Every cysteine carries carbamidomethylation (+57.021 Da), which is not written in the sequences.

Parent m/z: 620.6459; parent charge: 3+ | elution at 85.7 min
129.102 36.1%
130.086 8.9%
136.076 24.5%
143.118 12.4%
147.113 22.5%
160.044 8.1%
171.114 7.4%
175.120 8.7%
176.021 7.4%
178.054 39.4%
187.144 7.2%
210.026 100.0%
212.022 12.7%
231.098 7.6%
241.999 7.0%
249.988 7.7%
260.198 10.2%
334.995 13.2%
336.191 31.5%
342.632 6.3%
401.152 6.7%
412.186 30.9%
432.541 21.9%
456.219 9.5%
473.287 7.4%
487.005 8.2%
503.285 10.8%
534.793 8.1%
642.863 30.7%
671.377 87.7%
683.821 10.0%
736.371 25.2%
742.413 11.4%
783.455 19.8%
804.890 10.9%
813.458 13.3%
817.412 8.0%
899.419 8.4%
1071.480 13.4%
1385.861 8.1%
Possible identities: {"GTLEDTSLTEAAPAGADIK": "90%"}
Modifications: none | Elemental formula: C78H130N20O32 | Calculated monoisotopic mass: 1858.9160 Da | Mass error: -0.1 ppm | Matched intensity: 36% | Bonds covered: 6 of 18 | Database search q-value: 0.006 | Precursor neutral mass: 1858.916 Da | Residues whose order the peaks leave open: G1-E10, P13-A14, G15-D17
Identified fragments:
129.102 36.1% y1-H2O
130.086 8.9% y1-NH3
136.076 24.5% unknown
143.118 12.4% unknown
147.113 22.5% y1
160.044 8.1% unknown
171.114 7.4% unknown
175.120 8.7% unknown
176.021 7.4% unknown
178.054 39.4% unknown
187.144 7.2% unknown
210.026 100.0% unknown
212.022 12.7% unknown
231.098 7.6% unknown
241.999 7.0% unknown
249.988 7.7% unknown
260.198 10.2% y2
334.995 13.2% unknown
336.191 31.5% y7^2
342.632 6.3% unknown
401.152 6.7% unknown
412.186 30.9% int(PAGAD)
432.541 21.9% unknown
456.219 9.5% unknown
473.287 7.4% unknown
487.005 8.2% unknown
503.285 10.8% y5
534.793 8.1% unknown
642.863 30.7% unknown
671.377 87.7% y7
683.821 10.0% unknown
736.371 25.2% unknown
742.413 11.4% y8
783.455 19.8% unknown
804.890 10.9% unknown
813.458 13.3% y9
817.412 8.0% unknown
899.419 8.4% unknown
1071.480 13.4% unknown
1385.861 8.1% unknown

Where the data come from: Digest: trypsin. What were the spectra measured on? Q Exactive.